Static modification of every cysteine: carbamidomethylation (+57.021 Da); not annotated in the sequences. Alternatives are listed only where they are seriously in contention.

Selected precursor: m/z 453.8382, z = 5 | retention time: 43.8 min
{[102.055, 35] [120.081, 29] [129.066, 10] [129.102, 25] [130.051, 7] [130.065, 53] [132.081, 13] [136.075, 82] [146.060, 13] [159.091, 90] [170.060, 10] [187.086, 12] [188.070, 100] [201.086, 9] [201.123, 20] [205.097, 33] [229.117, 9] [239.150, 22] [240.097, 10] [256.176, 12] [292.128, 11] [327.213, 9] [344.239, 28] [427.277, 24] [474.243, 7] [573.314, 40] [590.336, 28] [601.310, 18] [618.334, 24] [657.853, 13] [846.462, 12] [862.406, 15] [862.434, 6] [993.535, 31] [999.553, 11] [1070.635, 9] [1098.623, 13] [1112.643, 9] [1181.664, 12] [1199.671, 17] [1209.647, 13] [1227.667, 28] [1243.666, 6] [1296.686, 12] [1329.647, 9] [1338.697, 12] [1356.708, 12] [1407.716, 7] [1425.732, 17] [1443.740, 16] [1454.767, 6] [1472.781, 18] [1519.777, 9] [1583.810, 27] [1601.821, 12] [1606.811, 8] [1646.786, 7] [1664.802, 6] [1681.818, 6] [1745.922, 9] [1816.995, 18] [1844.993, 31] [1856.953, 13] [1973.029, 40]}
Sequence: VRAQYEDIARKSKAEVESW (0.90)
Calculated mass: 2264.1549 Da
Mass error: -0.1 ppm
Explained intensity: 37%
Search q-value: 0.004
Protein match: Keratin, type II cytoskeletal 4 (Krt4, P07744)
Organism: Mus musculus
Measured neutral mass: 2264.155 Da
Marked peaks: immonium W = 159.091 | immonium Y = 136.075 | immonium E = 102.055 | y1 = 205.097 | b16 = 1844.993 | b2-NH3^2 = 120.081 | a5 = 590.336 | b5 = 618.334 | b2-NH3 = 239.150 | a16 = 1816.995 | b5-NH3 = 601.310 | b7 = 862.406 | b2 = 256.176 | y1-H2O = 187.086 | y2 = 292.128 | b15 = 1745.922 | b3 = 327.213

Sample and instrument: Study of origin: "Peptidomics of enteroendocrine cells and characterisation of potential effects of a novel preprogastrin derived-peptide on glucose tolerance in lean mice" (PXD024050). This one is from Mus musculus. Measurement was carried out with no protease digestion. Instrument for these spectra: Q Exactive.